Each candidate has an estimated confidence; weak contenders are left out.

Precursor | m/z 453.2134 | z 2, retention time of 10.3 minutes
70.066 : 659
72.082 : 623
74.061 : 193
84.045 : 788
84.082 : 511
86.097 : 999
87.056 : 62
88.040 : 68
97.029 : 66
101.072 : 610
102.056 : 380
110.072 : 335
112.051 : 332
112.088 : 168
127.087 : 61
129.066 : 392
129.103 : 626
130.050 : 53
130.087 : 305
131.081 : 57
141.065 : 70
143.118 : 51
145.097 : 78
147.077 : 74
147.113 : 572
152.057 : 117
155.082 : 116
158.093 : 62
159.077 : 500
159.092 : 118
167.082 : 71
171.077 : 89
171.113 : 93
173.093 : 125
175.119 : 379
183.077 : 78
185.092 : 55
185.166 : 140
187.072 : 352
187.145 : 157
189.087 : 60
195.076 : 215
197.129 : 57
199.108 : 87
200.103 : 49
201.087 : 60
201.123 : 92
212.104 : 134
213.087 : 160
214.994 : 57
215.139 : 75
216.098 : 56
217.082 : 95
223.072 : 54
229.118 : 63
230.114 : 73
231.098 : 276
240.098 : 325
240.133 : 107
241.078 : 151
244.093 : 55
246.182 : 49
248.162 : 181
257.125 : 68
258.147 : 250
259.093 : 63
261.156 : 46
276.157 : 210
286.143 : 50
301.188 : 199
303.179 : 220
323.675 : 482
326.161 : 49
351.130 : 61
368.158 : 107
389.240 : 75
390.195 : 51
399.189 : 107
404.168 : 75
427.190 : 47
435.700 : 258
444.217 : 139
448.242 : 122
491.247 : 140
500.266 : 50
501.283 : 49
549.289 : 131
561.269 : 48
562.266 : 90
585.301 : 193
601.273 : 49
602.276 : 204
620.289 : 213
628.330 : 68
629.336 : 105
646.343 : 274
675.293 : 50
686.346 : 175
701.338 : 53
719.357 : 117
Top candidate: DAVETNEK
Posterior probability: 99%
Molecular formula: C36H60N10O17
Monoisotopic mass: 904.4138 Da
Mass error: -1.7 ppm
Cleavages seen: 6 of 7
Species: Homo sapiens
Peaks accounted for: Imm-V = 72.082, Imm-T = 74.061, Imm-E-H2O = 84.045, Imm-K-NH3 = 84.082, Imm-N = 87.056, a1 = 88.040, Imm-E = 102.056, y1-H2O = 129.103, y1-NH3 = 130.087, y1 = 147.113, a2 = 159.077, b2 = 187.072, a3 = 258.147, y2 = 276.157, b3 = 286.143, y3 = 390.195, y4 = 491.247, y5-H2O = 602.276, y5 = 620.289, y6 = 719.357

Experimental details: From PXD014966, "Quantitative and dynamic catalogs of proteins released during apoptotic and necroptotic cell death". The analysed material came from Homo sapiens. The sample: time: 3 h; method: label-free. Digestion enzyme: trypsin. Precursor fragmentation: HCD.